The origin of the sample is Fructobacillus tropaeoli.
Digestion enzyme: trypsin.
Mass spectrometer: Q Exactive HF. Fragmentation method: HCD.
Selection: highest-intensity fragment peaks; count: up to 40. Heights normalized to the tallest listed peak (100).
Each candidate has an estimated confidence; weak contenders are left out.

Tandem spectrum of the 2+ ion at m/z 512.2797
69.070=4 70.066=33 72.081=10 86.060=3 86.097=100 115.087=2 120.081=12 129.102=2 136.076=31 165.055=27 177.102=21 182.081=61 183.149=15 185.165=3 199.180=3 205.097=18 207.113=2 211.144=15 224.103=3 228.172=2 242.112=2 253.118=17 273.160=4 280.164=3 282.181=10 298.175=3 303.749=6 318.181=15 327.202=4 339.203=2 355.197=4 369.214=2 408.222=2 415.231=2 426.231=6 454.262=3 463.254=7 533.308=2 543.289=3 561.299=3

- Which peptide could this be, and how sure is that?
  GFIVGSPLAY
ID confidence: 0.98

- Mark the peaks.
  L/I immonium = 86.097, y1 = 182.081, P immonium = 70.066, Y immonium = 136.076, a2 = 177.102, b2 = 205.097, y2 = 253.118, b3 = 318.181, PL internal = 211.144, PL-CO internal = 183.149, F immonium = 120.081, PLA internal = 282.181, V immonium = 72.081, y4 = 463.254, GSPL internal = 355.197, b6-H2O = 543.289, GSP-H2O internal = 224.103, b6 = 561.299, SPL-H2O internal = 280.164, SPL internal = 298.175, a6 = 533.308, SPLA internal = 369.214, GSP internal = 242.112

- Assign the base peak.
  At m/z 86.097: L/I immonium, corresponding to the immonium ion of leucine or isoleucine.

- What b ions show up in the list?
  b2, b3 and b6.